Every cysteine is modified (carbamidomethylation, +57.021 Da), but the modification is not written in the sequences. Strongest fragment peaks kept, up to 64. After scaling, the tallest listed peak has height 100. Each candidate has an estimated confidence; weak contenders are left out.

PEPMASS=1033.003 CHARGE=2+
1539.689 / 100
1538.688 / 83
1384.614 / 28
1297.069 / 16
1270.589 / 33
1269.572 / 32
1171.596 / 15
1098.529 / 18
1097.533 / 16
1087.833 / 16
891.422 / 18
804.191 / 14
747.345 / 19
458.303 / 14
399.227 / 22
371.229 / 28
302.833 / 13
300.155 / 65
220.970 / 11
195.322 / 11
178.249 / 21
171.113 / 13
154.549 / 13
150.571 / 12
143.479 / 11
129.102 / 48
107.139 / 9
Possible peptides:
- LGEVKPGN(deam)GDYGTSTYHIR (prob. 40%)
Precursor neutral mass: 2063.991 Da
Explained peaks: b2 = 171.113 | b3 = 300.155 | a4 = 371.229 | b4 = 399.227 | y9 = 1097.533 | y9 13C = 1098.529 | y12 = 1384.614 | y14 = 1538.688 | y14 13C = 1539.689

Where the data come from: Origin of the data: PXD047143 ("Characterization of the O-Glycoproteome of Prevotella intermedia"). Origin (species): Prevotella intermedia ATCC 25611 = DSM 20706. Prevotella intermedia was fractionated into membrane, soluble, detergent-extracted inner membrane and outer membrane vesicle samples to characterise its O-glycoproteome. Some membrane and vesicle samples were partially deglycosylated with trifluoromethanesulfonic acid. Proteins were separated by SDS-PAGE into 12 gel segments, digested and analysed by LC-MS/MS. Sample details: strain: ATCC 25611. For digestion, trypsin was used. Acquisition instrument: Orbitrap Fusion Lumos.